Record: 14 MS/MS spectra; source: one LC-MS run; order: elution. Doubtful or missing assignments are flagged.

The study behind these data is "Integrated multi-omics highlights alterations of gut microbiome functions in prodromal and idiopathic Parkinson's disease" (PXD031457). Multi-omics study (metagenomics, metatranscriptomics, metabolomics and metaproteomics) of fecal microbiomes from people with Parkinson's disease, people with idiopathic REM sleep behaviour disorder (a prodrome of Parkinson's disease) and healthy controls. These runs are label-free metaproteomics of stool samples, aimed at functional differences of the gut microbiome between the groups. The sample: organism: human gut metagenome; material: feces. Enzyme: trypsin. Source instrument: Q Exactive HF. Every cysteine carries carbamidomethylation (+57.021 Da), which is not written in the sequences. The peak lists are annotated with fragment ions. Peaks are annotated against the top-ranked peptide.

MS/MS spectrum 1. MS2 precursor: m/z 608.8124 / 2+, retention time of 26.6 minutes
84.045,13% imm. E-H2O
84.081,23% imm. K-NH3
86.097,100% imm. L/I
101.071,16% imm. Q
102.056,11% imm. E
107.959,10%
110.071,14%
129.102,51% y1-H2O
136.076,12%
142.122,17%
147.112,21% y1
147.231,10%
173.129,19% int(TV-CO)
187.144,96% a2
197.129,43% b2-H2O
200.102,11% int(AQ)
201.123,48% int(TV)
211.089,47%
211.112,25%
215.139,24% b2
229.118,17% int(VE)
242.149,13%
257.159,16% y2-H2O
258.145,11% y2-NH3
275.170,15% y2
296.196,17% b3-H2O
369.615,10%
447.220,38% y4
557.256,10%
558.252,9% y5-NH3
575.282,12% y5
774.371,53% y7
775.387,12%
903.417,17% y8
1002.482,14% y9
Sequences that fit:
1. LTVEAQQGDQK - 99%
Modifications: none; Error: +0.6 ppm; Backbone bonds with an ion: 7 of 10; Stretches of unproven order: L1-T2, A5-Q6, G8-D9

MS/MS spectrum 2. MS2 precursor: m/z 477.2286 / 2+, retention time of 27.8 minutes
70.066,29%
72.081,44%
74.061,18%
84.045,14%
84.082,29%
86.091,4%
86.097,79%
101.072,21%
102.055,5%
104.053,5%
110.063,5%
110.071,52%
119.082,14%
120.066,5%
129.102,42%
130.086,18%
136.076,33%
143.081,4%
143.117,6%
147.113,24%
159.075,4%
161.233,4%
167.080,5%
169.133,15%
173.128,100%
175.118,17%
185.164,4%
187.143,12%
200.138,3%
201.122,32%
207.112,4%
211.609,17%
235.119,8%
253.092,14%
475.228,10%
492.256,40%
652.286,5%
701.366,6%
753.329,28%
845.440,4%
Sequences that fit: unassigned

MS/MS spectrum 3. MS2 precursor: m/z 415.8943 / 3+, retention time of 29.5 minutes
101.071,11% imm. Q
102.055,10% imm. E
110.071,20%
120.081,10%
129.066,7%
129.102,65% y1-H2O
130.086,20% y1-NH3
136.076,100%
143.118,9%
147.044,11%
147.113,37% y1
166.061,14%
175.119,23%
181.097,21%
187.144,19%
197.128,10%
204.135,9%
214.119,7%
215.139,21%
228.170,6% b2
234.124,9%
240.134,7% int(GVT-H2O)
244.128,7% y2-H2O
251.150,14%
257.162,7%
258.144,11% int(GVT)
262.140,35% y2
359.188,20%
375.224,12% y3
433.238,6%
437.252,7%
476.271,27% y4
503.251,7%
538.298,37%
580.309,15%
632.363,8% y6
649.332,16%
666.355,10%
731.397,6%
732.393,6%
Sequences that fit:
1. VKEEQGVTLDK - 99%
Modifications: none; Error: -0.1 ppm; Backbone bonds with an ion: 6 of 10; Stretches of unproven order: V1-K2, E3-Q5, G6-V7

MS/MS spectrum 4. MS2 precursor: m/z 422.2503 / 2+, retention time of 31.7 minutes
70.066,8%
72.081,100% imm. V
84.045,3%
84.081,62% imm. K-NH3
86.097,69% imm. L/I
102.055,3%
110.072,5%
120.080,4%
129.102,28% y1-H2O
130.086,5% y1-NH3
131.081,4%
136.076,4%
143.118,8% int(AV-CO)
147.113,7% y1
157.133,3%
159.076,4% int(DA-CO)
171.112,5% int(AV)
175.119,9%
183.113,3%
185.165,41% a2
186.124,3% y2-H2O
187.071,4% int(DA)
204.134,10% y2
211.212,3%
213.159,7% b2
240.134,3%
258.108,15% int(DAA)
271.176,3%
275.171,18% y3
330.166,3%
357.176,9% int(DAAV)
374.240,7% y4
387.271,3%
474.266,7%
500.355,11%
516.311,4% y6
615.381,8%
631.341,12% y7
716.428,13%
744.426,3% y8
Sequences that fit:
1. VLDAAVAGK - 95%
Modifications: none; Error: -0.1 ppm; Backbone bonds with an ion: 7 of 8; Stretches of unproven order: none

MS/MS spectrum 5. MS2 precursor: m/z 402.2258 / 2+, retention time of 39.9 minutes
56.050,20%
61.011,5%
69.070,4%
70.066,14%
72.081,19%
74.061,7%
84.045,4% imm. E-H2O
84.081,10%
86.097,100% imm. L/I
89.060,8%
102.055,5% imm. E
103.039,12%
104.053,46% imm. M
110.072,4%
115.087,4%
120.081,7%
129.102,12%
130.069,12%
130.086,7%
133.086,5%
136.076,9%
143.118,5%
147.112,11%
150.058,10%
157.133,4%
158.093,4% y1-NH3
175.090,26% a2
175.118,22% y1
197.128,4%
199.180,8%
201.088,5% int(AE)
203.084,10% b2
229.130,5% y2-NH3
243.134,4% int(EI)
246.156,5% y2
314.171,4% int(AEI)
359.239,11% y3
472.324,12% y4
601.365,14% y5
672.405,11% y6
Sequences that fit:
1. MAEIIAR - 95%
Modifications: none; Error: -0.1 ppm; Backbone bonds with an ion: 6 of 6; Stretches of unproven order: none

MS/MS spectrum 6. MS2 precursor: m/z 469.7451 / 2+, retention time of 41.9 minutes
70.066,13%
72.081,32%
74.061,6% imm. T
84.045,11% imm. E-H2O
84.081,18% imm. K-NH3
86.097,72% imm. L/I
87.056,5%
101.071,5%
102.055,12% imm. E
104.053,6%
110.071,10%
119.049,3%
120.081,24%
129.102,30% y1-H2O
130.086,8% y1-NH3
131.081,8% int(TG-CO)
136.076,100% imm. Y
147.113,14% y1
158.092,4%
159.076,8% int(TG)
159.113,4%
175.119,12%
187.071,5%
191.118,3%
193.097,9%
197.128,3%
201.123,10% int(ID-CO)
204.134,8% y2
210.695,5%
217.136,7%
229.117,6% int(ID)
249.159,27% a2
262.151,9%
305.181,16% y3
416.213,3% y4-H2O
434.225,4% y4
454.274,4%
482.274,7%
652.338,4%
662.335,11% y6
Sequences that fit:
1. YIDIETGK - 90%
Modifications: none; Error: -0.0 ppm; Backbone bonds with an ion: 5 of 7; Stretches of unproven order: Y1-I2, D3-I4

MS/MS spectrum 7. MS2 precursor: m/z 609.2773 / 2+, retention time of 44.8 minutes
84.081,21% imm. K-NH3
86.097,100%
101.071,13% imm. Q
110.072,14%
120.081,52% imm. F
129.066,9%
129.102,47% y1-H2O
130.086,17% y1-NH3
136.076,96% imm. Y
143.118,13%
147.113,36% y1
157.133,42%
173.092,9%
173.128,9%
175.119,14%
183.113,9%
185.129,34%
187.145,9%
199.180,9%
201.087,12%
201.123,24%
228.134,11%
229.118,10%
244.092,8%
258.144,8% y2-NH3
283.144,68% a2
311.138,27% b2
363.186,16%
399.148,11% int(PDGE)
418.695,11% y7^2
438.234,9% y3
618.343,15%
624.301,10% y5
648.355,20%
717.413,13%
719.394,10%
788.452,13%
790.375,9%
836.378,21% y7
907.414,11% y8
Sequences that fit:
1. YFAPDGEYQK - 85%
Modifications: none; Error: -0.0 ppm; Backbone bonds with an ion: 5 of 9; Stretches of unproven order: Y1-F2, P4-D5, G6-E7, Y8-Q9

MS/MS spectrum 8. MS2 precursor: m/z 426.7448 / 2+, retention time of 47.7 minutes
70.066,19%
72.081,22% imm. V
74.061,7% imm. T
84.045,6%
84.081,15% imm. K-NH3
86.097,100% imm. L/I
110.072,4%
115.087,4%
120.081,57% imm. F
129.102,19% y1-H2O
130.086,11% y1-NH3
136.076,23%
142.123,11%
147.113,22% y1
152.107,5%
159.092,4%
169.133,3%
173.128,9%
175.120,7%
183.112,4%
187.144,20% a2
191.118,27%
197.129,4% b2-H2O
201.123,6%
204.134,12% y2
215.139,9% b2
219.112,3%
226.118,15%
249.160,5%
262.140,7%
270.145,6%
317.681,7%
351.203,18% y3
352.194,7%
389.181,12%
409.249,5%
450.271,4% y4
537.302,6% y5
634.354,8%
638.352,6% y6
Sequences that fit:
1. LTTSVFGK - 95%
Modifications: none; Error: -0.3 ppm; Backbone bonds with an ion: 6 of 7; Stretches of unproven order: L1-T2

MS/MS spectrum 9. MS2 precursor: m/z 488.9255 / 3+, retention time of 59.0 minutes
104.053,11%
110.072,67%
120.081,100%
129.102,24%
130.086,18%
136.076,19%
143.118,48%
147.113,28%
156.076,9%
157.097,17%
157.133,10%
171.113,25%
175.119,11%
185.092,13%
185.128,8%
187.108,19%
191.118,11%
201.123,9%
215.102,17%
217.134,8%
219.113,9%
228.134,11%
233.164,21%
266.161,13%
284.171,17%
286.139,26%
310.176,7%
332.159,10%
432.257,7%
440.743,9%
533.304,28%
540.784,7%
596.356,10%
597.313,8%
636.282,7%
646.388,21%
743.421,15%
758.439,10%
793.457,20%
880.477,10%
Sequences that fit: no peptide assigned

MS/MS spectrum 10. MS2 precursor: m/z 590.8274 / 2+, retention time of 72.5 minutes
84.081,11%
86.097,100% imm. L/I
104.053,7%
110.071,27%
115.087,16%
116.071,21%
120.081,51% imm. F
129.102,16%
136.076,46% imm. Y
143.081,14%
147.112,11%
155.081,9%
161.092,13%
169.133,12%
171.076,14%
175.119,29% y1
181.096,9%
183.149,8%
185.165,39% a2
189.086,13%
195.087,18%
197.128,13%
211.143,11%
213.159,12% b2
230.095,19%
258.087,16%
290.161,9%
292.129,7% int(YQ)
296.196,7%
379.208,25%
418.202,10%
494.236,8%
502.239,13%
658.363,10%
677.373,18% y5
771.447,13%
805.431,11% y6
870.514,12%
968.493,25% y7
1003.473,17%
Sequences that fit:
1. LVYQNFIQR - 75%

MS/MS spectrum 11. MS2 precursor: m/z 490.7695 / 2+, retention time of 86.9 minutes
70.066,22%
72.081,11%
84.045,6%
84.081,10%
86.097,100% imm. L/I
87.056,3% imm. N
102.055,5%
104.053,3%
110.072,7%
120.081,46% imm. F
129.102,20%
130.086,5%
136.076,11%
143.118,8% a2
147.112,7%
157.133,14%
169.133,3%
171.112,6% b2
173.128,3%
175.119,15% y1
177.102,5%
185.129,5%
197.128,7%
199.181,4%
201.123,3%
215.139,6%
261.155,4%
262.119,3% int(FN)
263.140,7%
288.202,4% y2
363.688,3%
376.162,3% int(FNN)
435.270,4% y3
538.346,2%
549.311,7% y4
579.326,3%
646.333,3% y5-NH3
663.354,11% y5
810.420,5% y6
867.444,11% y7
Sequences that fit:
1. LGFNNFLR - 99%
Modifications: none; Error: +0.5 ppm; Backbone bonds with an ion: 7 of 7; Stretches of unproven order: none

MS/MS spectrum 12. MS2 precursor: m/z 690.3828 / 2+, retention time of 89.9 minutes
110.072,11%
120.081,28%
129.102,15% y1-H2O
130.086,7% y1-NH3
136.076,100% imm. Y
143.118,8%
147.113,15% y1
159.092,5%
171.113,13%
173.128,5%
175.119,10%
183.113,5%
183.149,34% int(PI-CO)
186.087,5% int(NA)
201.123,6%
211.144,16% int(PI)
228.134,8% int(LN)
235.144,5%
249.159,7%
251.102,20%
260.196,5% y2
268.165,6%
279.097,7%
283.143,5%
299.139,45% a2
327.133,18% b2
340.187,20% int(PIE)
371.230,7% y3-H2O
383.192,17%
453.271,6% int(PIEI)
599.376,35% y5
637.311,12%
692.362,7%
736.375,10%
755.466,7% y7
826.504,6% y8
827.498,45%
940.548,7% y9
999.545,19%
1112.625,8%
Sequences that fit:
1. YYLNAGVPIEIK - 98%
Modifications: none; Error: +1.0 ppm; Backbone bonds with an ion: 7 of 11; Stretches of unproven order: G6-V7, P8-E10

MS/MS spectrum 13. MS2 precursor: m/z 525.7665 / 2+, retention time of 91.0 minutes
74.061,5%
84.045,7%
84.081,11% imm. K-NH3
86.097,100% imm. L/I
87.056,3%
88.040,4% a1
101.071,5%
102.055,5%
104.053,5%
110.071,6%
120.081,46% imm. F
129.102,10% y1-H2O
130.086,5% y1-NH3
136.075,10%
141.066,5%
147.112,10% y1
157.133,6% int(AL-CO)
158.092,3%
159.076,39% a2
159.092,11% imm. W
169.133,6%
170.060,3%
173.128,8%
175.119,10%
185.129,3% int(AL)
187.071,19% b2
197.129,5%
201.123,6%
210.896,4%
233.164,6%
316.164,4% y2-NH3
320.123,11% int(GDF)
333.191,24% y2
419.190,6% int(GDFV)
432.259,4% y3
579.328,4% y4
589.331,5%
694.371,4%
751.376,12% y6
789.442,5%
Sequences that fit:
1. DALGDFVWK - 95%
Modifications: none; Error: +0.2 ppm; Backbone bonds with an ion: 6 of 8; Stretches of unproven order: D1-A2, G4-D5

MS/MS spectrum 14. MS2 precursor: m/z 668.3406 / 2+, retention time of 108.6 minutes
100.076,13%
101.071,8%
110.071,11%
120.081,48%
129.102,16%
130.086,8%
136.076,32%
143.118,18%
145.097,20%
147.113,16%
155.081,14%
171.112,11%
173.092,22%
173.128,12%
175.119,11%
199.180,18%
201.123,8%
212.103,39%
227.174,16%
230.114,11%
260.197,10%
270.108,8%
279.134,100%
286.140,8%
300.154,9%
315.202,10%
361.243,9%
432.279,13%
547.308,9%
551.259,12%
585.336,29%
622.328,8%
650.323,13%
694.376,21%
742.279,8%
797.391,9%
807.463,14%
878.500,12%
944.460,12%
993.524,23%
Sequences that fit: unassigned